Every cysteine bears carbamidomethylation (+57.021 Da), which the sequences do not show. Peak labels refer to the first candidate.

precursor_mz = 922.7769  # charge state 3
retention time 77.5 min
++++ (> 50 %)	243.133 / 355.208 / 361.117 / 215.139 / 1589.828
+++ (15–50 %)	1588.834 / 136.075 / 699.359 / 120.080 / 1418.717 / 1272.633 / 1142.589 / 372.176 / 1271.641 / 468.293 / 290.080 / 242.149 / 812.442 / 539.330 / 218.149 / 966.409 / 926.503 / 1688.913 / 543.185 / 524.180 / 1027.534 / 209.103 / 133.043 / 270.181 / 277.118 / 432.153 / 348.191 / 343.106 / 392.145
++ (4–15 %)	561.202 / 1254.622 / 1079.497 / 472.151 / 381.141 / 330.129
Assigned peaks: F immonium = 120.080, C(cam) immonium = 133.043, Y immonium = 136.075, internal HA = 209.103, a2 = 215.139, y2 = 218.149, b2 = 243.133, internal LVG = 270.181, internal FE = 277.118, internal CE = 290.080, internal Q[Deamidated]EA = 330.129, internal EAC-H2O = 343.106, internal AYL = 348.191, y3 = 355.208, internal EAC = 361.117, b3 = 372.176, internal FED = 392.145, internal ACEA = 432.153, y4 = 468.293, internal CEAY = 524.180, y5 = 539.330, y6 = 699.359, y7 = 812.442, y9 = 1027.534
Rank 1: LQ[Deamidated]EACEAYLVGLFEDTNLCAIHAK
Chance of being right: 90%
Modified residues: deamidation on Q2
Formula: C121H188N30O40S2
Calculated monoisotopic mass: 2765.3041 Da
Mass error: +1.7 ppm
Matched intensity: 66%
Backbone bonds with an ion: 9 of 23
Source protein: Histone H3.1 (H3C1, P68431)
Position in protein: 93-116
Organism: Homo sapiens
Residues whose order the peaks leave open: L1-Q2, A4-D15, T16-N17, A23-K24

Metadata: Source organism: Homo sapiens. Sample conditions: clinical group: histologically normal; time: fetal; material: gut; extract: basic reversed-phase peptide fractionation; method: basic reversed-phase fractionation, LTQ Orbitrap Elite; fraction: 20. Peptide fragmentation: HCD.